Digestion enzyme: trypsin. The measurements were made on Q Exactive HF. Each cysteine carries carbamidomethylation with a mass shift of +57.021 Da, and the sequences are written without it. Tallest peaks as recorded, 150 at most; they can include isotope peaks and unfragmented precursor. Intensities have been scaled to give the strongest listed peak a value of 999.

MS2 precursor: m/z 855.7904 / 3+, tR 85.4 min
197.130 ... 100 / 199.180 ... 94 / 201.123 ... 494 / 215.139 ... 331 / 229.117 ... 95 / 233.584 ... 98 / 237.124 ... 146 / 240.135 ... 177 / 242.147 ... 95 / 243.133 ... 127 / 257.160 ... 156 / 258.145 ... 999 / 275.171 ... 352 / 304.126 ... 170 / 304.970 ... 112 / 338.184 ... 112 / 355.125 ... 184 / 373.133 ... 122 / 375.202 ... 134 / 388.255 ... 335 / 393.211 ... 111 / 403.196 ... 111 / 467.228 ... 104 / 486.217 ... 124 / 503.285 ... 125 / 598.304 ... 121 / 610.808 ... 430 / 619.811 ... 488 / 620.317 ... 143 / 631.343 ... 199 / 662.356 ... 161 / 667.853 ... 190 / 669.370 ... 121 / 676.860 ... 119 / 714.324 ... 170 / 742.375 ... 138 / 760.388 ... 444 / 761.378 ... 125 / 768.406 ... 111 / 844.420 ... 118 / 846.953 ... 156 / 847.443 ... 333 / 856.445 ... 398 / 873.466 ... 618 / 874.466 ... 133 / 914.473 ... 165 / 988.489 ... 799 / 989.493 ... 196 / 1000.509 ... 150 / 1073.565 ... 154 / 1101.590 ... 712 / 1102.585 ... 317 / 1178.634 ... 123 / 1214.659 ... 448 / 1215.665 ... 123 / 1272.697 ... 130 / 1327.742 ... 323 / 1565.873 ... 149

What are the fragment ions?
258.145 → b3
988.489 → y8
1101.590 → y9
873.466 → y7
201.123 → int LD-CO
619.811 → b11(2+)
1214.659 → y10
760.388 → y6
610.808 → b11-H2O(2+)
275.171 → y2
388.255 → y3
215.139 → int TL
1327.742 → y11
1102.585 → y9 13C
631.343 → y5
989.493 → y8 13C
355.125 → int EQD-H2O
240.135 → b3-H2O
846.953 → b15(2+)
257.160 → y2-H2O
1000.509 → b9
1565.873 → y13
620.317 → b11(2+) 13C
742.375 → y6-H2O
874.466 → y7 13C
243.133 → int LE
503.285 → y4
486.217 → int DIEQ
1215.665 → y10 13C
373.133 → int EQD
338.184 → int SHI
403.196 → b4-H2O
467.228 → int LESH
197.130 → int TL-H2O
229.117 → int LD
242.147 → int IQ

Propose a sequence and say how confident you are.
VGTYLESHIHTLLLDIEQDIQK - confident